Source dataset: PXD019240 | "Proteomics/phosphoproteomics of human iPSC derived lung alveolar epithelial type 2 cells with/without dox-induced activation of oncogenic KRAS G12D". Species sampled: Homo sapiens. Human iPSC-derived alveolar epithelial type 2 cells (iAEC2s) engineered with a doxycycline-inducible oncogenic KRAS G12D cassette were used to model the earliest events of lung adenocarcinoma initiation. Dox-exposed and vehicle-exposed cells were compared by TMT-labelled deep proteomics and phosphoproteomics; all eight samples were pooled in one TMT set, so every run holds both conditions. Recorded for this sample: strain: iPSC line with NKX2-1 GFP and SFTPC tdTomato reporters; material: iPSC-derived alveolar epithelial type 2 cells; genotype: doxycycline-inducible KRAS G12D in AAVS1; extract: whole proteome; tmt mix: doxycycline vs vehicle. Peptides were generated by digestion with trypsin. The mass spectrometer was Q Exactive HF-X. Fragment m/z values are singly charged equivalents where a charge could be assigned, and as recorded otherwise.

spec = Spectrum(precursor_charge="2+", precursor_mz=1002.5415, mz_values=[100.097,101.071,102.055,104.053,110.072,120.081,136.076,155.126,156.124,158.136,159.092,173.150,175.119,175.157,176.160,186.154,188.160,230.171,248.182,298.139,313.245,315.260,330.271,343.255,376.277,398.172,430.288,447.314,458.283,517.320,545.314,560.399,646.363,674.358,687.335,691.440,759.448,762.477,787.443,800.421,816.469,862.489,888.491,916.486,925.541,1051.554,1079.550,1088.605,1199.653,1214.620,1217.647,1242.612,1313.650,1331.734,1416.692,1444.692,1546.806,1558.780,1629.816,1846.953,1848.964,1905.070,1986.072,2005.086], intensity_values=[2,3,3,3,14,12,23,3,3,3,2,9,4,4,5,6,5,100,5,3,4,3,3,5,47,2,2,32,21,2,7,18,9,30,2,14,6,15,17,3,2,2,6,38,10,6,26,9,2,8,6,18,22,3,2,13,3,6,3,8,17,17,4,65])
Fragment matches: 376.277 (y1); 447.314 (y2); 560.399 (y3); 691.440 (y4); 762.477 (y5); 925.541 (y6); 1088.605 (y7); 1217.647 (y8); 1546.806 (y11); 458.283 (b1); 545.314 (b2); 674.358 (b3); 787.443 (b4); 916.486 (b5); 1079.550 (b6); 1242.612 (b7); 1313.650 (b8); 1444.692 (b9); 430.288 (a1); 517.320 (a2); 646.363 (a3); 759.448 (a4); 888.491 (a5); 1051.554 (a6); 1214.620 (a7); 1416.692 (a9); 398.172 (internal YYA); 102.055 (immonium E); 104.053 (immonium M); 136.076 (immonium Y); 230.171 (tag ion)
Best hit: (+229.16)-K(+100.02)SEIEYYAMLAK(+229.16) (0.90)
Modifications: a TMT 6/10/11-plex tag on the N-terminus, succinylation on K1 and a TMT 6/10/11-plex tag on K12; Elemental formula: C86[13C]8H148N16[15N]2O27S; Mass error: -0.3 ppm; Intensity explained: 69%; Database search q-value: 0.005; Organism: Homo sapiens; Observed mass: 2003.068 Da; Residues whose order the peaks leave open: none